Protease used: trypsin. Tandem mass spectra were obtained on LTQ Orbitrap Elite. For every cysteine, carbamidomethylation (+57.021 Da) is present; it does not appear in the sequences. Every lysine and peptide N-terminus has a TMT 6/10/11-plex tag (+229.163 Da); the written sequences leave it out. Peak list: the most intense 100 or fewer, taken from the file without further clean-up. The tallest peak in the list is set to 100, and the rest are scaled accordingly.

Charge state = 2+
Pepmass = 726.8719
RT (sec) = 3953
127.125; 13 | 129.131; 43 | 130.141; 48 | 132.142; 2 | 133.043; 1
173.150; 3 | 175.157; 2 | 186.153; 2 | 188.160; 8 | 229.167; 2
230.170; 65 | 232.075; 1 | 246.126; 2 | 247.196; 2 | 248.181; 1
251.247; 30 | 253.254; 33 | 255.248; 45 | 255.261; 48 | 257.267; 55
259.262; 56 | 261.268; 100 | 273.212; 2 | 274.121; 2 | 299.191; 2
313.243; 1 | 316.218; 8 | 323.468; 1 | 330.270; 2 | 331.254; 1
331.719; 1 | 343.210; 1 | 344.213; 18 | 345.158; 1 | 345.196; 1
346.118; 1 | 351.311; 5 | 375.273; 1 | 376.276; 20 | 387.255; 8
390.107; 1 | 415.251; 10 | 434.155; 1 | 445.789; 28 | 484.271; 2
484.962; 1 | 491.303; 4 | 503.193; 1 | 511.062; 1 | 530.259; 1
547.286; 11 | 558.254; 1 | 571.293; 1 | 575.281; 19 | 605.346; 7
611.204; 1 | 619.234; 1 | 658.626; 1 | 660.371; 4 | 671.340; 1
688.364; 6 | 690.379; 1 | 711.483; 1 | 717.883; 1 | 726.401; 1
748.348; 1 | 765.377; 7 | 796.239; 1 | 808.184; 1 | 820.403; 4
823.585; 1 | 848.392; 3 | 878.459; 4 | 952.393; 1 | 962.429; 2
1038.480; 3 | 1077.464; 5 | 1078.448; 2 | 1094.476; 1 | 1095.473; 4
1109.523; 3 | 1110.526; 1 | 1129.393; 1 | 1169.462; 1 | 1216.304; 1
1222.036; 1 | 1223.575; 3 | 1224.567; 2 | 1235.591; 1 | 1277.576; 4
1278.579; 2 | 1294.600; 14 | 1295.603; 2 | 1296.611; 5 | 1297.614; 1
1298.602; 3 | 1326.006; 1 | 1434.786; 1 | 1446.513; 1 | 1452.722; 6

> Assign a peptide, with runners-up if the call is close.
NACLCNDK [almost certain, 99%]

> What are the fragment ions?
127.125 [tag reporter]; 129.131 [tag reporter]; 130.141 [tag reporter]; 133.043 [Imm-C(cam)]; 230.170 [cleaved tag]; 316.218 [a1]; 344.213 [b1]; 376.276 [y1]; 387.255 [a2]; 415.251 [b2]; 491.303 [y2]; 547.286 [a3]; 558.254 [b3-NH3]; 575.281 [b3]; 605.346 [y3]; 660.371 [a4]; 671.340 [b4-NH3]; 688.364 [b4]; 748.348 [y4-NH3]; 765.377 [y4]; 820.403 [a5]; 848.392 [b5]; 878.459 [y5]; 962.429 [b6]; 1038.480 [y6]; 1077.464 [b7]; 1109.523 [y7]; 1110.526 [y7 13C]

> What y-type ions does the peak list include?
y1, y2, y3, y4, y5, y6 and y7.

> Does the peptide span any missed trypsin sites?
Zero missed sites.

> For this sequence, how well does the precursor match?
The calculated m/z comes out at 726.8706, for an error of +1.8 ppm.

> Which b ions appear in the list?
b1, b2, b3, b4, b5, b6 and b7.